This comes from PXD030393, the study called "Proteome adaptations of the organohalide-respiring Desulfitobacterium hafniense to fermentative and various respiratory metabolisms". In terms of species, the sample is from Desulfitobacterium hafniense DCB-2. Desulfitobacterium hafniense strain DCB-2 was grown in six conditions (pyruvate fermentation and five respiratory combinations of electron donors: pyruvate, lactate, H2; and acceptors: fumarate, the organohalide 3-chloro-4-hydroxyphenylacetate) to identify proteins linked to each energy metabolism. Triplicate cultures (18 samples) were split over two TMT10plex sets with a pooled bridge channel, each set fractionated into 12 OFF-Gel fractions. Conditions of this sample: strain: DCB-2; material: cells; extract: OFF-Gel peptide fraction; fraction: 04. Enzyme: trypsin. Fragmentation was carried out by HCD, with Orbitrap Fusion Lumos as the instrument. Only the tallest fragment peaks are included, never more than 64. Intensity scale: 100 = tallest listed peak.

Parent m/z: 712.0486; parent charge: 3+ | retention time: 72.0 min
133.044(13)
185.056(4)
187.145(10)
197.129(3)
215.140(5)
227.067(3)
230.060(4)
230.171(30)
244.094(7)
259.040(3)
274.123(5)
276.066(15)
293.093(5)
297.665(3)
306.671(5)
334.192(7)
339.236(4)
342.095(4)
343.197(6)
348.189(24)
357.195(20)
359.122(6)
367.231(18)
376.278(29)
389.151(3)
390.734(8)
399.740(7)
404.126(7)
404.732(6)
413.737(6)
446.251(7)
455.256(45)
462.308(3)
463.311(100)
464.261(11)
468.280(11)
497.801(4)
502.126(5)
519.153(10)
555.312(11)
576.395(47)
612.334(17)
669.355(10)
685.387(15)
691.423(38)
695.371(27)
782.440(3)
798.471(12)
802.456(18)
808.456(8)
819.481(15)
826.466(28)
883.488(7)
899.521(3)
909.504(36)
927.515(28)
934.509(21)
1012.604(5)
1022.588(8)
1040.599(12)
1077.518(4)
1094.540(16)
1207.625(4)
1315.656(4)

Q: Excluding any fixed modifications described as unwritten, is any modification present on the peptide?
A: Yes. The peptide carries the following: a TMT 6/10/11-plex tag on the N-terminus, carbamidomethylation on C9 and a TMT 6/10/11-plex tag on K15.

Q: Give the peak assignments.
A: y1 376.278; y2 463.311; y3 576.395; y4 691.423; y5 819.481; y6 934.509; y7 1094.540; y8 1207.625; b1 367.231; b2 468.280; b3 555.312; b4 612.334; b4²⁺ 306.671; b5²⁺ 357.195; b6 826.466; b6²⁺ 413.737; b7 927.515; b7²⁺ 464.261; b8 1040.599; b10 1315.656; y5-NH3 802.456; y7-NH3 1077.518; b4-H2O²⁺ 297.665; b5-H2O 695.371; b5-H2O²⁺ 348.189; b6-H2O 808.456; b6-H2O²⁺ 404.732; b7-H2O 909.504; b7-H2O²⁺ 455.256; b8-H2O 1022.588; a1 339.236; a6 798.471; a7 899.521; a8 1012.604; int. TI-CO 187.145; int. TI-H2O 197.129; int. TI 215.140; int. DQ 244.094; int. LC(cam) 274.123; int. C(cam)D 276.066; int. DQD 359.122; int. LC(cam)D 389.151; int. C(cam)DQ 404.126; int. C(cam)DQD 519.153; imm. C(cam) 133.044; cleaved tag 230.171

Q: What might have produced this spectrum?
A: (tmt)-HTSGTITLC(cam)DQDISK(tmt)
How sure: 99%

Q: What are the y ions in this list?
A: y1, y2, y3, y4, y5, y6, y7 and y8.

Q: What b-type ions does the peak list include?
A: b1, b2, b3, b4, b5, b6, b7, b8 and b10.

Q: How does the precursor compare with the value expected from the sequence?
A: The mass error is +4.6 ppm, as the calculated m/z is 712.0453.

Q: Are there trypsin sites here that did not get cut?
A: No.